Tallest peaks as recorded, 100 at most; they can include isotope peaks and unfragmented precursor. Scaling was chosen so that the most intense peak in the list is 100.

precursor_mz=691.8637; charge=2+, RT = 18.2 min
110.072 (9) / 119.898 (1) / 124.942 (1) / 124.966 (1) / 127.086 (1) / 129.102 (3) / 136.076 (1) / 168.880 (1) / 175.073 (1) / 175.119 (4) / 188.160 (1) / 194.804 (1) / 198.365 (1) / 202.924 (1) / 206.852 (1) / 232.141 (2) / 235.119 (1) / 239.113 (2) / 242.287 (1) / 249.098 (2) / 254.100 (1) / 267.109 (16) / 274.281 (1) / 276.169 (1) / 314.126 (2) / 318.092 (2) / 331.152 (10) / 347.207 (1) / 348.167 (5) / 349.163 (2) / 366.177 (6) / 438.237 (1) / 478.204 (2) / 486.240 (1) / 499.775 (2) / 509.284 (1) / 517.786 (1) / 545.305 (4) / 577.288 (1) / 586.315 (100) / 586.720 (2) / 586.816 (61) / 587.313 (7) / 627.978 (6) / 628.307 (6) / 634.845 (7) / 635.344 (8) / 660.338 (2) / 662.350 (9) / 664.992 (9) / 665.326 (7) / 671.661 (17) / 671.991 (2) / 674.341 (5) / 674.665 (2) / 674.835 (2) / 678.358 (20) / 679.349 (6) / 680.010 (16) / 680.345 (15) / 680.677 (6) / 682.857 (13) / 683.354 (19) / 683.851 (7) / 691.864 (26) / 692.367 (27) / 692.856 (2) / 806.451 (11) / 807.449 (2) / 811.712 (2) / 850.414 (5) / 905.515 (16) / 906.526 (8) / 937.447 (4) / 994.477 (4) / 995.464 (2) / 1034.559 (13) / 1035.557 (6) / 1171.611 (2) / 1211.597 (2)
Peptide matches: {"NPHEVKPAYATR": "very strong, 99%"}
Share of listed intensity explained: 72%
From protein: Prolyl hydroxylase EGLN2 (EGLN2, Q96KS0)
Assignments: 175.119 y1; 276.169 y2; 347.207 y3; 678.358 y6; 806.451 y7; 905.515 y8; 1034.559 y9; 517.786 y9 2+; 1171.611 y10; 586.315 y10 2+; 634.845 y11 2+; 349.163 b3; 478.204 b4; 660.338 y6-H2O; 331.152 b3-H2O; 682.857 prec-H2O 2+; 683.354 prec-NH3 2+; 691.864 prec 2+; 235.119 int. PH; 239.113 int. HE-CO; 249.098 int. HE-H2O; 267.109 int. HE; 348.167 int. HEV-H2O; 366.177 int. HEV; 110.072 immonium H; 136.076 immonium Y; 586.816 y10 2+ isotope; 587.313 y10 2+ 2nd isotope; 635.344 y11 2+ isotope; 683.851 prec-NH3 2+ isotope; 692.367 prec 2+ isotope; 807.449 y7 isotope; 906.526 y8 isotope; 1035.557 y9 isotope

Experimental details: The sample material stems from Homo sapiens. Recorded for this sample: strain: HEK293T; medium: DMEM with 10% fetal calf serum and 2 mM glutamine; method: Q Exactive, HCD, label-free. Protease: trypsin. Fragmentation mode: HCD.